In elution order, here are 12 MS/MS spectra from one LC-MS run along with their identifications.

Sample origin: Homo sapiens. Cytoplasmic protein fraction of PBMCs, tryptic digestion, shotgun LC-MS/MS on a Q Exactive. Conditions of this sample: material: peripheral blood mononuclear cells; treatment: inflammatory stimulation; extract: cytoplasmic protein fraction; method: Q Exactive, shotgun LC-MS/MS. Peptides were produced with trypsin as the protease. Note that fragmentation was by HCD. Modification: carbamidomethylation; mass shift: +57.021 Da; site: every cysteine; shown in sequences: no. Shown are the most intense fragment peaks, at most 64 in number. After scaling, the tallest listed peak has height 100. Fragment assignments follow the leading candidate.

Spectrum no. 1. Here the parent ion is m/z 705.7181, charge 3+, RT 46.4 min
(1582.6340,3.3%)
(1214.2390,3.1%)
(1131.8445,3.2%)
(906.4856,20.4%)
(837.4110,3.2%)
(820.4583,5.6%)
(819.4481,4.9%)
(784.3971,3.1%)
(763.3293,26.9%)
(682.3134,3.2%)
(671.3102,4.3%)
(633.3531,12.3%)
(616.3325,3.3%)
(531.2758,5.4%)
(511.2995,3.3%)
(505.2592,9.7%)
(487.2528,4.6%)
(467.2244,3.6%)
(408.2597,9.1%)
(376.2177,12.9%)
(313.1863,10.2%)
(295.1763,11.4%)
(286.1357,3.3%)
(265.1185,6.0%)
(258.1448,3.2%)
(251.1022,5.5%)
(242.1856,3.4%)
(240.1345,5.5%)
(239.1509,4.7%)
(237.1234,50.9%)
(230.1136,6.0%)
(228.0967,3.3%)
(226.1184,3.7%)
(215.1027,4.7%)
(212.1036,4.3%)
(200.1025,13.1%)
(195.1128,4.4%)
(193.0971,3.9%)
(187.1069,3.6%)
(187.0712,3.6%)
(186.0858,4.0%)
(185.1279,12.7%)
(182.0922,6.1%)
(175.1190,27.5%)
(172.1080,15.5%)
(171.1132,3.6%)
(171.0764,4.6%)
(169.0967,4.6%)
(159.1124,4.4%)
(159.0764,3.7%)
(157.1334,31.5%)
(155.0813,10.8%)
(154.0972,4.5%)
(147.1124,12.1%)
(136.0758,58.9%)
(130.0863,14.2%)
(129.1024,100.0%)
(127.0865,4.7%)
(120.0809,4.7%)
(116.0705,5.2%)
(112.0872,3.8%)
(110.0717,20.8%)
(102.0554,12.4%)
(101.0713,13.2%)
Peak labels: a1 101.0713, imm. E 102.0554, y1-H2O 129.1024, y1-NH3 130.0863, y1 147.1124, a2 172.1080, b2-H2O 182.0922, b2 200.1025, y2-NH3 258.1448, b3-H2O 295.1763, b3 313.1863, y3 376.2177, b4-H2O 408.2597, y4-H2O 487.2528, y4 505.2592, y5-NH3 616.3325, y5 633.3531, y7 819.4481, y8 906.4856
Candidate: QALLKQGQDNLSSVKETQK
Match probability: 90%
Modified residues: none
Precursor mass error: -0.3 ppm

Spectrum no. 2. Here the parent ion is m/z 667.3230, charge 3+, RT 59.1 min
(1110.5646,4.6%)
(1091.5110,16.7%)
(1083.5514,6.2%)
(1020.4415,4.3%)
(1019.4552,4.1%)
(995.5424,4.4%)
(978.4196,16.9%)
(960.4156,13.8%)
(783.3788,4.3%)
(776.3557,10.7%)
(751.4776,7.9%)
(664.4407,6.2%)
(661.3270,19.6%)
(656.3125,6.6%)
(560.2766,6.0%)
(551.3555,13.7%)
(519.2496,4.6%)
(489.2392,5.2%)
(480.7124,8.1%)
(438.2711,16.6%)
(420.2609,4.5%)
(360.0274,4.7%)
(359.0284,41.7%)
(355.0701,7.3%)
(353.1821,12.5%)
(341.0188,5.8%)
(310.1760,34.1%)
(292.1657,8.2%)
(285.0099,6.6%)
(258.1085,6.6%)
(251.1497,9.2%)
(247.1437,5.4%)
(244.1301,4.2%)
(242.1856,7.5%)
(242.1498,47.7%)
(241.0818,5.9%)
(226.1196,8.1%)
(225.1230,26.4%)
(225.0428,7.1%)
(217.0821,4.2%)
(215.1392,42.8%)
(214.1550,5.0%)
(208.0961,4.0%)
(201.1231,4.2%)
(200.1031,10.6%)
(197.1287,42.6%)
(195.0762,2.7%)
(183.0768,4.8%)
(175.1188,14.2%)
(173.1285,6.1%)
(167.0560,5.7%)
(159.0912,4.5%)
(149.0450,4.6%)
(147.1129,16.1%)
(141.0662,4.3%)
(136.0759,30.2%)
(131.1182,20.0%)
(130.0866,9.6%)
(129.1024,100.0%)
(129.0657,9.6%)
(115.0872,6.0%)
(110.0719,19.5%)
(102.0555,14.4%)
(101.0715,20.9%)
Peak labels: imm. Q 101.0715, a1 102.0555, y1-H2O 129.1024, y1-NH3 130.0866, imm. Y 136.0759, y1 147.1129, a2 215.1392, b2-H2O 225.1230, y2-H2O 292.1657, y2 310.1760, b3-H2O 353.1821, y3-H2O 420.2609, y3 438.2711, y4 551.3555, y5 664.4407, y6 751.4776, y8 995.5424, y9 1110.5646
Candidate: ELQEM(ox)DKDDESLIKYK
Match probability: 99%
Modified residues: oxidation on M5
Precursor mass error: +0.8 ppm

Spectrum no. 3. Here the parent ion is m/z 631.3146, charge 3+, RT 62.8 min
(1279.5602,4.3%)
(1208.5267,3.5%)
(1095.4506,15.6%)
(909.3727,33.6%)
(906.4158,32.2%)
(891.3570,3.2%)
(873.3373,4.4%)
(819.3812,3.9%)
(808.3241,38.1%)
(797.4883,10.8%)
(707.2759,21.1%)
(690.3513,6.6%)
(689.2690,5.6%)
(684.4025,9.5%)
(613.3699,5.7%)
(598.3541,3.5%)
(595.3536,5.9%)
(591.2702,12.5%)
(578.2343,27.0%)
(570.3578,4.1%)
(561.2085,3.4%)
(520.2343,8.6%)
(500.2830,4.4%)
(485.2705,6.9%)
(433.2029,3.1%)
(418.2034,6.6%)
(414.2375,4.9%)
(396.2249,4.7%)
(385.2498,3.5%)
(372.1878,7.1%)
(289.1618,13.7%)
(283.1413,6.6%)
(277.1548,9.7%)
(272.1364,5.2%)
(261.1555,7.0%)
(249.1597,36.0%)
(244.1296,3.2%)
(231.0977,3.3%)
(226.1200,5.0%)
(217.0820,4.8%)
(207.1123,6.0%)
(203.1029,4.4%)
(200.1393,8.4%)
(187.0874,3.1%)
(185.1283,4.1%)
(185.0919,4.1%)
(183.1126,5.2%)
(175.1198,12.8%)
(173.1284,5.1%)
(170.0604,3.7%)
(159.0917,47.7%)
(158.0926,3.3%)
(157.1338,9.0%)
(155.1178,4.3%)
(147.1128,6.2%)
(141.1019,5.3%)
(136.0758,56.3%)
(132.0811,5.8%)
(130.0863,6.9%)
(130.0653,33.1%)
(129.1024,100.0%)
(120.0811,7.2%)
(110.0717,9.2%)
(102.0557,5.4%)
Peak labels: imm. E 102.0557, b3-H2O++ 120.0811, IA-CO internal 157.1338, y1-NH3 158.0926, imm. W 159.0917, y1 175.1198, b2-NH3 183.1126, TT-H2O internal 185.0919, IA internal 185.1283, b2 200.1393, TT internal 203.1029, TE internal 231.0977, DK internal 244.1296, y2-NH3 272.1364, y2 289.1618, b4 372.1878, GDKI internal 414.2375, y3 418.2034, b5 500.2830, y4-NH3 561.2085, y4 578.2343, b6-H2O 595.3536, b6 613.3699, b7 684.4025, y5-H2O 689.2690, y5 707.2759, b8 797.4883, y6 808.3241, y7-H2O 891.3570, y7 909.3727, y8 1095.4506, y9 1208.5267
Candidate: AKGDKIAIWTTECENR
Match probability: 98%
Modified residues: only the fixed ones
Precursor mass error: -2.0 ppm

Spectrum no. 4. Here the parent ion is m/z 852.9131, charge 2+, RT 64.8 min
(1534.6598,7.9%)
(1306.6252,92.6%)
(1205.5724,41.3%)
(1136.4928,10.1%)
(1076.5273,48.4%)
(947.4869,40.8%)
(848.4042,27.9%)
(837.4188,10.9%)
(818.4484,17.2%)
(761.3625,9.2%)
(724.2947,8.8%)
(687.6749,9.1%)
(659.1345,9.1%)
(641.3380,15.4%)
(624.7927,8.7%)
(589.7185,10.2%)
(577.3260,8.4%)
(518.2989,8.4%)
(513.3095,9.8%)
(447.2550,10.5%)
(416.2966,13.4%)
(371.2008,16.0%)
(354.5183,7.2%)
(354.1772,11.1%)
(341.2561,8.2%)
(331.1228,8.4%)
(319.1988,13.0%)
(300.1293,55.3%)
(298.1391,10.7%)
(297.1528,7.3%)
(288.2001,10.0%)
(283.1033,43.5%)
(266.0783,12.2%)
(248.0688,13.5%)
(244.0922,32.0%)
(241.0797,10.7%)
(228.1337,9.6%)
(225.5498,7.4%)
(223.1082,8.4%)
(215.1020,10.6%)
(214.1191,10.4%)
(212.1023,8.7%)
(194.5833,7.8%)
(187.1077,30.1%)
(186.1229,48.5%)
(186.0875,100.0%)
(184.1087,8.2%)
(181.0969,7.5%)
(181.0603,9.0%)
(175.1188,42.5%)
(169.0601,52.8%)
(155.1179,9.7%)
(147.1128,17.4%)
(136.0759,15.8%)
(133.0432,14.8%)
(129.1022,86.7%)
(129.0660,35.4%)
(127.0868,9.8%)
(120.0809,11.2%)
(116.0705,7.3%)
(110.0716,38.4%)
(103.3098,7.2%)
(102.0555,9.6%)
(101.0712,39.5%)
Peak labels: imm. Q 101.0712, imm. E 102.0555, imm. C(cam) 133.0432, b2-NH3 169.0601, y1 175.1188, b2 186.0875, NV-CO internal 186.1229, NV internal 214.1191, b3-NH3 283.1033, y2 288.2001, b3 300.1293, y3 416.2966, y6 818.4484, y7 947.4869, y8 1076.5273, y9 1205.5724, y10 1306.6252
Candidate: GQNVTEEECLEKIR
Match probability: 99%
Modified residues: only the fixed ones
Precursor mass error: -1.9 ppm

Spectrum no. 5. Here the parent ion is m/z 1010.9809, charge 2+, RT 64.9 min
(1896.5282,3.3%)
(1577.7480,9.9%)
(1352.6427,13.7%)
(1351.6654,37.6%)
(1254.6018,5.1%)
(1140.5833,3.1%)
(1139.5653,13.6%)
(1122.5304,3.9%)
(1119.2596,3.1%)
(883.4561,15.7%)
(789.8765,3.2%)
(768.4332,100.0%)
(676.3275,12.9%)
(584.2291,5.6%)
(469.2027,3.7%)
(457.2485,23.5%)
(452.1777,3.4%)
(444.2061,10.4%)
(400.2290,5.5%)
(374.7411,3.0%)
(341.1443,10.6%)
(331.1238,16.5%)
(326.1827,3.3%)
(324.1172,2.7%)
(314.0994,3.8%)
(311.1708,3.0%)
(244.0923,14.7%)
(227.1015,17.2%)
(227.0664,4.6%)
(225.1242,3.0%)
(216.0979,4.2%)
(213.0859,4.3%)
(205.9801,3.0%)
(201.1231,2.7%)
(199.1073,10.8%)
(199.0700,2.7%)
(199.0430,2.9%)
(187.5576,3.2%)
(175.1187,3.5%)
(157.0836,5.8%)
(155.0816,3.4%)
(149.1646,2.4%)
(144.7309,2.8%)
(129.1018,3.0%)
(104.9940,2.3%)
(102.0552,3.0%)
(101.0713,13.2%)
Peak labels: imm. Q 101.0713, imm. E 102.0552, GP internal 155.0816, y1 175.1187, PT internal 199.1073, b2 201.1231, DP internal 213.0859, SQ internal 216.0979, PE internal 227.1015, QD internal 244.0923, b3-H2O 311.1708, y3-NH3 326.1827, SQD internal 331.1238, QDP internal 341.1443, y4 400.2290, b4 444.2061, y5 457.2485, PDQQ internal 469.2027, PDQQD internal 584.2291, y13++ 676.3275, y8 768.4332, y9 883.4561, y11 1139.5653, y12 1254.6018, y13 1351.6654, y15 1577.7480
Candidate: LSQDPEPDQQDPTLGGPAR
Match probability: 99%
Modified residues: none
Precursor mass error: -1.2 ppm

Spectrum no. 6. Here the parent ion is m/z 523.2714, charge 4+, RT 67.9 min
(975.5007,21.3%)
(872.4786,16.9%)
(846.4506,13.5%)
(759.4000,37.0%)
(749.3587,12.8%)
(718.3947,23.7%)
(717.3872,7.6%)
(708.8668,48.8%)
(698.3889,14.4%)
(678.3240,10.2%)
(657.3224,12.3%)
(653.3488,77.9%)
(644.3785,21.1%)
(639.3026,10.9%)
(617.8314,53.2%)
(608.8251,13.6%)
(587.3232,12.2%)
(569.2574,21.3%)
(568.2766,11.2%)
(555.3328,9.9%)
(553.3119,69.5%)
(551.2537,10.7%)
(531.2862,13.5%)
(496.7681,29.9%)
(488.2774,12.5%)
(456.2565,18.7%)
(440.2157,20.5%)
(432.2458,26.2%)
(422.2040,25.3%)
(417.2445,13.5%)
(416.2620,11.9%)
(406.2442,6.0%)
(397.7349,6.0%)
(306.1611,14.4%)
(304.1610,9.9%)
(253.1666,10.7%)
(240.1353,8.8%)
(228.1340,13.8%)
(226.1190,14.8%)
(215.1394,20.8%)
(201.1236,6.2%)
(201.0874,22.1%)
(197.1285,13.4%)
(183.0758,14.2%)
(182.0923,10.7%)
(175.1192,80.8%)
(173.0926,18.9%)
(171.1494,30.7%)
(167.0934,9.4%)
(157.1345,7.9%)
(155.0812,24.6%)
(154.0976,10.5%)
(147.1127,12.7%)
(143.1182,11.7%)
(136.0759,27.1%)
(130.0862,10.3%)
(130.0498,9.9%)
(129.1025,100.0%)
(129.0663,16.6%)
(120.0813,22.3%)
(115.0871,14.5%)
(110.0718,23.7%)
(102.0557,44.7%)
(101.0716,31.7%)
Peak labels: a1 101.0716, imm. E 102.0557, imm. Y 136.0759, EA-CO internal 173.0926, y1 175.1192, b2-H2O 182.0923, b2-NH3 183.0758, EA internal 201.0874, y3 416.2620, y6++ 432.2458, b4-NH3 440.2157, y7++ 496.7681, y8++ 553.3119, y4-NH3 555.3328, b5-H2O 568.2766, b5-NH3 569.2574, y9-H2O++ 608.8251, y9++ 617.8314, y10++ 653.3488, b6 657.3224, b12++ 678.3240, y11-NH3++ 708.8668, y11++ 717.3872, y5-NH3 718.3947, y6-NH3 846.4506, y7-NH3 975.5007
Candidate: QAKEEAQAEIEQYRLQR
Match probability: 99%
Modified residues: none
Precursor mass error: +0.6 ppm

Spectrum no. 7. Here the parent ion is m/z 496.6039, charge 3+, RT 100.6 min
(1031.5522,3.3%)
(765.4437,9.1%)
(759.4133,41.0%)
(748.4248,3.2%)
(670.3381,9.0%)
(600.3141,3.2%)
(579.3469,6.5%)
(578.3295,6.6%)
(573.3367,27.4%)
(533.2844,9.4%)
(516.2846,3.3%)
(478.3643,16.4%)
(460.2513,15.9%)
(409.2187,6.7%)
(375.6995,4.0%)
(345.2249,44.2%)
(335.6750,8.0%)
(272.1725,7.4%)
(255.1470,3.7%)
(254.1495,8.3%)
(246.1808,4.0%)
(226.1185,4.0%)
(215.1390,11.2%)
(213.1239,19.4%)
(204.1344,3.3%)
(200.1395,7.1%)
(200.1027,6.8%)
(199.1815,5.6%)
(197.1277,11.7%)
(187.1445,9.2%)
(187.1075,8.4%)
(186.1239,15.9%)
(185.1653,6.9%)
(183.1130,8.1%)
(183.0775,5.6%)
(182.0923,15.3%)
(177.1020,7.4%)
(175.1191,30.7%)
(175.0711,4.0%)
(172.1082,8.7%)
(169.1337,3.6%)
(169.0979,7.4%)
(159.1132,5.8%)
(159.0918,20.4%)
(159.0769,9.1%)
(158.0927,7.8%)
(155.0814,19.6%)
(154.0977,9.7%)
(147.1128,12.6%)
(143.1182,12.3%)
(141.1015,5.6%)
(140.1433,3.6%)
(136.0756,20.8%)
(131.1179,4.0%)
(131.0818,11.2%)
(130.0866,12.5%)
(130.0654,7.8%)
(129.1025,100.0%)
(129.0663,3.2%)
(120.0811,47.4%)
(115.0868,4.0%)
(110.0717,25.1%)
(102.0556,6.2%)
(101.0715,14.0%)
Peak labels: a1 101.0715, y1-NH3 158.0927, imm. W 159.0918, a2 172.1082, y1 175.1191, b2-H2O 182.0923, b2-NH3 183.0775, b2 200.1027, y3 345.2249, y4 460.2513, y9++ 516.2846, y5 573.3367, y6 759.4133, y9 1031.5522
Candidate: QAVSASGKWLDGIR
Match probability: 99%
Modified residues: none
Precursor mass error: +0.4 ppm

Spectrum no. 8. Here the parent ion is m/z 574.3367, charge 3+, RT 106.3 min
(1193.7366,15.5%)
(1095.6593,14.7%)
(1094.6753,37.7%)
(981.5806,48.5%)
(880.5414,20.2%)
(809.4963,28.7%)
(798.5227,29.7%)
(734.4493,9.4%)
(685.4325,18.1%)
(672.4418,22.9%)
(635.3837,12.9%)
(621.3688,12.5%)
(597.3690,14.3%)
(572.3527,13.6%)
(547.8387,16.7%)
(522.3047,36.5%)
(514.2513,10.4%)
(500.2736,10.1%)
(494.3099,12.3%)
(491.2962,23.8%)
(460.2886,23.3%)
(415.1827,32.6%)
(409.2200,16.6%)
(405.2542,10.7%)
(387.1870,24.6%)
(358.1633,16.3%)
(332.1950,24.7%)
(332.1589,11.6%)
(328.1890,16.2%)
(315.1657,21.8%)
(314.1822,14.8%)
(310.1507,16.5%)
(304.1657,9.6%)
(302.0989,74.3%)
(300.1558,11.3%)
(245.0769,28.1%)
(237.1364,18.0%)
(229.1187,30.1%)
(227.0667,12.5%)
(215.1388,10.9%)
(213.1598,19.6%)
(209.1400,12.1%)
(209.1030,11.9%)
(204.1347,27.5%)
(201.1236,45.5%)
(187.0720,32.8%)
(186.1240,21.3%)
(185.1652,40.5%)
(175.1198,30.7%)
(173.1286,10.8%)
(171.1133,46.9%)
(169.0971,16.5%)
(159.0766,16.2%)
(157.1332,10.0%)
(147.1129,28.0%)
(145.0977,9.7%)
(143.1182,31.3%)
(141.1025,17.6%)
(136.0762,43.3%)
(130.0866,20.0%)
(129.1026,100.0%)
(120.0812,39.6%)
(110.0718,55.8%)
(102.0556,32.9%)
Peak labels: imm. E 102.0556, imm. H 110.0718, y1-H2O 129.1026, y1-NH3 130.0866, a2 143.1182, y1 147.1129, b2 171.1133, y2-H2O 186.1240, y2 204.1347, b3 300.1558, GED internal 302.0989, TAH internal 310.1507, y3-H2O 314.1822, y3-NH3 315.1657, DIV internal 328.1890, y3 332.1950, EDI internal 358.1633, a4 387.1870, y7++ 405.2542, TAHV internal 409.2200, b4 415.1827, y4 460.2886, y9++ 491.2962, y10++ 547.8387, y11++ 597.3690, y6 672.4418, y7 809.4963, y8 880.5414, y9 981.5806, y10 1094.6753, y11 1193.7366
Candidate: LGEDIVITAHVLKQGK
Match probability: 99%
Modified residues: none
Precursor mass error: -0.0 ppm

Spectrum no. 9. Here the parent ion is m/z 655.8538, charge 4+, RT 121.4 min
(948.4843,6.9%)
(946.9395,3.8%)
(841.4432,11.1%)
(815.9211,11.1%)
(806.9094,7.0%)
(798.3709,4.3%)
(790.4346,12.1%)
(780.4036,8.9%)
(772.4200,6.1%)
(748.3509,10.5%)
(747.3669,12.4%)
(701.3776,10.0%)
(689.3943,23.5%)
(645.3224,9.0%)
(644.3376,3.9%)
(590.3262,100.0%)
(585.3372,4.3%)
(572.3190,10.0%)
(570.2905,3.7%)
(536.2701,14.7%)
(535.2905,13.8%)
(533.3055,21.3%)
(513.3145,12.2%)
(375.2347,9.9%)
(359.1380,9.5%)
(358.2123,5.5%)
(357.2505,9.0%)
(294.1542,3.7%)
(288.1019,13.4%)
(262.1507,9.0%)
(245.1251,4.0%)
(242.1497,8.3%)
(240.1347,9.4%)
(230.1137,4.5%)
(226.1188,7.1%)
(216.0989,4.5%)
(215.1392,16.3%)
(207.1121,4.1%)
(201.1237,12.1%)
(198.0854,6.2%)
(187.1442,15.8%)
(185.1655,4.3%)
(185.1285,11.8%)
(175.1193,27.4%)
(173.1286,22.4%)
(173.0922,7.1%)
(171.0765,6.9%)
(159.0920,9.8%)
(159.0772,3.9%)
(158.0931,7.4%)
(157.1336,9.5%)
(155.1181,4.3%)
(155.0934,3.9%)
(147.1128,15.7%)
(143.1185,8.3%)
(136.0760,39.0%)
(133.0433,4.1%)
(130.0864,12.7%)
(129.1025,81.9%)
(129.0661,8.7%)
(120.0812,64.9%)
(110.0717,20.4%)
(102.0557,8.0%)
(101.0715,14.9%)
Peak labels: imm. Q 101.0715, imm. E 102.0557, y1-NH3 158.0931, y1 175.1193, GSA-H2O internal 198.0854, GSA internal 216.0989, SAA internal 230.1137, y2-NH3 245.1251, y2 262.1507, b3 358.2123, y3 375.2347, y5 533.3055, b5-H2O 570.2905, y6-H2O 572.3190, y6 590.3262, y7 689.3943, b6 701.3776, y8-H2O 772.4200, b15++ 780.4036, y8 790.4346, b16-H2O++ 806.9094, b16++ 815.9211
Candidate: KTQETLSQAGQKTSAALSTVGSAISR
Match probability: 90%
Modified residues: none
Precursor mass error: +1.3 ppm

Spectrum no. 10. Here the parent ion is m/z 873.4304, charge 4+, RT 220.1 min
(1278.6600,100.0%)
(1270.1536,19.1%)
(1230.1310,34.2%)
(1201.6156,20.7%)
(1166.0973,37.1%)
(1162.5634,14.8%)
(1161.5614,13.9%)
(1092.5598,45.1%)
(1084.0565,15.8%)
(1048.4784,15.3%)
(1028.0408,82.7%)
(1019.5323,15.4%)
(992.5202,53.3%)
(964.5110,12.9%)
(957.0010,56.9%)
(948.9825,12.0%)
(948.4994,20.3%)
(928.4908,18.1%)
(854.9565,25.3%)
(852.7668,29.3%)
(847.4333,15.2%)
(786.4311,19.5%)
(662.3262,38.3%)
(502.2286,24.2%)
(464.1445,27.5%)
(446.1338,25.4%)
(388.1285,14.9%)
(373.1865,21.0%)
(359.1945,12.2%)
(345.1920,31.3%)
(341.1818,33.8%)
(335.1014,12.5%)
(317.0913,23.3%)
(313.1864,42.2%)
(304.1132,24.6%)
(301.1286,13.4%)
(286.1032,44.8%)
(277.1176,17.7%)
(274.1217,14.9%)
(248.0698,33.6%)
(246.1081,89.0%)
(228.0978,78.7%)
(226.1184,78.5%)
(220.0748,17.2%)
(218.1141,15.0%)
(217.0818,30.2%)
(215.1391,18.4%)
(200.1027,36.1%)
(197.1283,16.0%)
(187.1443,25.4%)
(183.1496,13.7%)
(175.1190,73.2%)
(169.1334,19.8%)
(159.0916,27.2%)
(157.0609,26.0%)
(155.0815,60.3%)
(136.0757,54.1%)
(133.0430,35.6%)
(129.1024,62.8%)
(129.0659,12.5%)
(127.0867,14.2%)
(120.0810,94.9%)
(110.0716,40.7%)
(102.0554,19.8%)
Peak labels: imm. E 102.0554, imm. H 110.0716, imm. F 120.0810, PG-CO internal 127.0867, GA internal 129.0659, imm. C(cam) 133.0430, imm. Y 136.0757, PG internal 155.0815, y1 175.1190, TI-CO internal 187.1443, TI-H2O internal 197.1283, AAG internal 200.1027, TI internal 215.1391, SE internal 217.0818, a3 218.1141, CS-CO internal 220.0748, PGA internal 226.1184, b3-H2O 228.0978, b3 246.1081, CS internal 248.0698, IC internal 274.1217, FE internal 277.1176, SSE-H2O internal 286.1032, SSE internal 304.1132, CSS-H2O internal 317.0913, CSS internal 335.1014, b4-H2O 341.1818, b4 359.1945, PGAF internal 373.1865, CSSE internal 464.1445, PGAFE internal 502.2286, y12++ 786.4311, y22+++ 852.7668, y13++ 854.9565, y14++ 928.4908, y7-NH3 948.4994, y15++ 957.0010, y16++ 992.5202, y17-NH3++ 1019.5323, y17++ 1028.0408, y18-NH3++ 1084.0565, y18++ 1092.5598, y19++ 1166.0973, y20++ 1201.6156, y21++ 1230.1310, y22++ 1278.6600
Candidate: SGTICSSELPGAFEAAGFHLNEHLYNMIIRR
Match probability: 90%
Modified residues: only the fixed ones
Precursor mass error: +0.1 ppm

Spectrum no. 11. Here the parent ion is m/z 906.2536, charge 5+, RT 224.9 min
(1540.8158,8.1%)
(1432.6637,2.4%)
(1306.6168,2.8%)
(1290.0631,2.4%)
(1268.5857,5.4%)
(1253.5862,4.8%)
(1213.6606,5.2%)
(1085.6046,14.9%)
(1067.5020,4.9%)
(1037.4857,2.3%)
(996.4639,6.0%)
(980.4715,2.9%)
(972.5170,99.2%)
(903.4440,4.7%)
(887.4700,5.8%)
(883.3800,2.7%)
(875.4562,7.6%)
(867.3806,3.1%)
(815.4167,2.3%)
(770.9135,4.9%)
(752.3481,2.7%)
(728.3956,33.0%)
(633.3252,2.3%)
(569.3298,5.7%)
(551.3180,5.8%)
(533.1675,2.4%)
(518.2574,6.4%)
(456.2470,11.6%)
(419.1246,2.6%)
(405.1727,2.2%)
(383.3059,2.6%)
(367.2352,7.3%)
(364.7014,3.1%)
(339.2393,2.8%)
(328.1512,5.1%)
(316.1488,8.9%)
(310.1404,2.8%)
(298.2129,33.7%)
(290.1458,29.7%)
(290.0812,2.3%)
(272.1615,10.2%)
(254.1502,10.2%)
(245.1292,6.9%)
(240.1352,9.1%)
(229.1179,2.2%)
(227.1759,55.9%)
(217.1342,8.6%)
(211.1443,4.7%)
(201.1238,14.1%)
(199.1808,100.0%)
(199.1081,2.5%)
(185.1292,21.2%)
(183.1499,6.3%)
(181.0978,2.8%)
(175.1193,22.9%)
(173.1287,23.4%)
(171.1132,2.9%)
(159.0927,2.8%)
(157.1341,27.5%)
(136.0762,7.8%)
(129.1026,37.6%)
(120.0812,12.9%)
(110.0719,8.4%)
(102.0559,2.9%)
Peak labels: imm. E 102.0559, imm. H 110.0719, imm. F 120.0812, imm. Y 136.0762, IA-CO internal 157.1341, imm. W 159.0927, PT-CO internal 171.1132, LS-CO internal 173.1287, y1 175.1193, PT-H2O internal 181.0978, LP-CO internal 183.1499, IA internal 185.1292, PT internal 199.1081, a2 199.1808, LS internal 201.1238, LP internal 211.1443, PF-CO internal 217.1342, b2 227.1759, ID internal 229.1179, PF internal 245.1292, ALS-H2O internal 254.1502, ALS internal 272.1615, CE internal 290.0812, y2 290.1458, b3 298.2129, EPT-H2O internal 310.1404, SID internal 316.1488, EPT internal 328.1512, KLP internal 339.2393, y6++ 364.7014, y3 405.1727, CEE internal 419.1246, PTEK internal 456.2470, y4 518.2574, NCEE internal 533.1675, PTEKL internal 569.3298, y6 728.3956, y7 875.4562, y8 972.5170, y9 1085.6046
Candidate: LIALSIDSVEDHLAWSKDINAYNCEEPTEKLPFPIIDDR
Match probability: 90%
Modified residues: only the fixed ones
Precursor mass error: +0.0 ppm

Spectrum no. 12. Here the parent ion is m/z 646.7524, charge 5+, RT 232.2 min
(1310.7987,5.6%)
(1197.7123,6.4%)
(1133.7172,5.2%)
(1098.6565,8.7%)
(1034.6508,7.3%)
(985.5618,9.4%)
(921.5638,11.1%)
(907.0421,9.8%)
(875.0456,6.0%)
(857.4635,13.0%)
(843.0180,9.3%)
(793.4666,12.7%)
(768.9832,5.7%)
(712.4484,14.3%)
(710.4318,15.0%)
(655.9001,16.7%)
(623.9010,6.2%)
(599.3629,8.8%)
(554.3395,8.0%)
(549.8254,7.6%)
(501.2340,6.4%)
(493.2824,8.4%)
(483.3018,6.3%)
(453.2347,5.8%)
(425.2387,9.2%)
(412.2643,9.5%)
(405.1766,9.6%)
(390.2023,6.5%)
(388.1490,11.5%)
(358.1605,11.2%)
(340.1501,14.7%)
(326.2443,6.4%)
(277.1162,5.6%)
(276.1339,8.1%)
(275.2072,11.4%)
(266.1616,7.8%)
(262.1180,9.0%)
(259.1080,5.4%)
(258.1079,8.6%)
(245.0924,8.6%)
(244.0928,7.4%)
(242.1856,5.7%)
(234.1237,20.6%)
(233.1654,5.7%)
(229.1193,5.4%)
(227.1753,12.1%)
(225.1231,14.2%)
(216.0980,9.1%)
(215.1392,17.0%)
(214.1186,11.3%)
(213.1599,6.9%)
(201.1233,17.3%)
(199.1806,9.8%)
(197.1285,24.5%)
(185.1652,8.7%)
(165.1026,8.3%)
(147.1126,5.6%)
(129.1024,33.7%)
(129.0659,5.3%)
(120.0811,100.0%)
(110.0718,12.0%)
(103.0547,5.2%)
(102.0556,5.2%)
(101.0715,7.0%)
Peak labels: imm. Q 101.0715, a1 102.0556, imm. H 110.0718, imm. F 120.0811, GA internal 129.0659, y1-H2O 129.1024, y1 147.1126, LV-CO internal 185.1652, LI-CO internal 199.1806, LD-CO internal 201.1233, LV internal 213.1599, VN internal 214.1186, a2 215.1392, NT internal 216.0980, b2-H2O 225.1231, LI internal 227.1753, LD internal 229.1193, NF-CO internal 234.1237, IK internal 242.1856, DGA internal 244.0928, QE internal 258.1079, EF-H2O internal 259.1080, NF internal 262.1180, HK internal 266.1616, y2 275.2072, FQ internal 276.1339, EF internal 277.1162, ILV internal 326.2443, b3-H2O 340.1501, b3 358.1605, NTDG internal 388.1490, EFL internal 390.2023, FQE internal 405.1766, y3 412.2643, b4-H2O 453.2347, y4 483.3018, y9++ 493.2824, y10++ 549.8254, y5 554.3395, y11++ 599.3629, y12-CH4SO++ 623.9010, y12++ 655.9001, y7 710.4318, y13++ 712.4484, y14++ 768.9832, y8-CH4SO 793.4666, y8 857.4635, y16-CH4SO++ 875.0456, y16++ 907.0421, y9-CH4SO 921.5638, y9 985.5618, y10-CH4SO 1034.6508, y10 1098.6565, y11-CH4SO 1133.7172, y11 1197.7123, y12 1310.7987
Candidate: ELDINTDGAVNFQEFLILVIKM(ox)GVAAHKK
Match probability: 99%
Modified residues: oxidation on M22
Precursor mass error: +1.2 ppm